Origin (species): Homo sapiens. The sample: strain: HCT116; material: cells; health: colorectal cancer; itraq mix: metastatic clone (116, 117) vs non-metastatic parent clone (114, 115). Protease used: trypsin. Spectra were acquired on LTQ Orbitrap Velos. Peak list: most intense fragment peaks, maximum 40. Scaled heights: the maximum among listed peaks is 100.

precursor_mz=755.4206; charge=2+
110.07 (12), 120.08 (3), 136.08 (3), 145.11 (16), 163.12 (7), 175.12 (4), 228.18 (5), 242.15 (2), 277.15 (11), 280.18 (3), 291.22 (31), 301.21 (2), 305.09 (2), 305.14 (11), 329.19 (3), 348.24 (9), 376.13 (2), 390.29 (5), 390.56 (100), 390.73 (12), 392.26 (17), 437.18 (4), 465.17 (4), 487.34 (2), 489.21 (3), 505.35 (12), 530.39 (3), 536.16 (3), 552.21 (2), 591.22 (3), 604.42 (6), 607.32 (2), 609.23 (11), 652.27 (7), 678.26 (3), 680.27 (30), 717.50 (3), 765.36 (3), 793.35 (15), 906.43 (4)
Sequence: (itraq4)-C(cam)C(cam)SGAIIVLTK(itraq4), probability 99%
Chemical formula: C59[13C]6H116N16[15N]2O18S2
Calculated monoisotopic mass: 1508.8298 Da
Mass error: -2.1 ppm
From protein: Pyruvate kinase PKM (PKM, P14618)
Species: Homo sapiens
Residues whose order the peaks leave open: none
Fragment assignments:
291.22	y1
680.27	b5
392.26	y2
145.11	intact tag
793.35	b6
505.35	y3
609.23	b4
277.15	a1
305.14	b1
652.27	a5
604.42	y4
465.17	b2
437.18	a2
906.43	b7
717.50	y5
591.22	b4-H2O
765.36	a6
329.19	SGAI internal
376.13	C(cam)SGA internal
552.21	b3
305.09	C(cam)SG internal
487.34	y3-H2O
242.15	GAI internal